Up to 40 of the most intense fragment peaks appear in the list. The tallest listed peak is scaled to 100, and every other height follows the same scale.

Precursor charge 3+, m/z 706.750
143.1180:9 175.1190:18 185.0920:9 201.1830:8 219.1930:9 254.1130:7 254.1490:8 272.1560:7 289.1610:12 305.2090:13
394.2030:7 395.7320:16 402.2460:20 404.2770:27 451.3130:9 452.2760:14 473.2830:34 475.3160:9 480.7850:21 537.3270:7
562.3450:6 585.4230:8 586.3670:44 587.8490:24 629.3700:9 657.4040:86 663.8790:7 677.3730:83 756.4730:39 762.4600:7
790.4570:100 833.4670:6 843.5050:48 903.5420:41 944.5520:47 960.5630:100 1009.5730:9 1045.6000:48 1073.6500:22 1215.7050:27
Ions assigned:
  175.1190 y1
  289.1610 y2
  402.2460 y3
  473.2830 y4
  586.3670 y5
  657.4040 y6
  756.4730 y7
  843.5050 y8
  944.5520 y9
  1045.6000 y10
  1215.7050 y12
  404.2770 b1
  475.3160 b2
  562.3450 b3
  677.3730 b4
  790.4570 b5
  903.5420 b6
  960.5630 b7
  1073.6500 b8
First choice: [+304.2054]-VASDLIGLTTSVAIALNR, 99%
Formula: C86[13C]7H164N25[15N]O29
Monoisotopic mass: 2117.2363 Da
Matched intensity: 79%
Bonds covered: 17 of 17
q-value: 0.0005
Organism: Phaeodactylum tricornutum

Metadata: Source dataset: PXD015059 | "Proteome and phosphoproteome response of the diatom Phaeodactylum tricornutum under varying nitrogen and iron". The biological material was derived from Phaeodactylum tricornutum. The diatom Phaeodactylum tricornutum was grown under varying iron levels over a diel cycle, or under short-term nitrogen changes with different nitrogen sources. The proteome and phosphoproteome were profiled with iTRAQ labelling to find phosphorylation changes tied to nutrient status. Recorded for this sample: material: cells. Digest: trypsin. The measurements were made on LTQ Orbitrap Velos.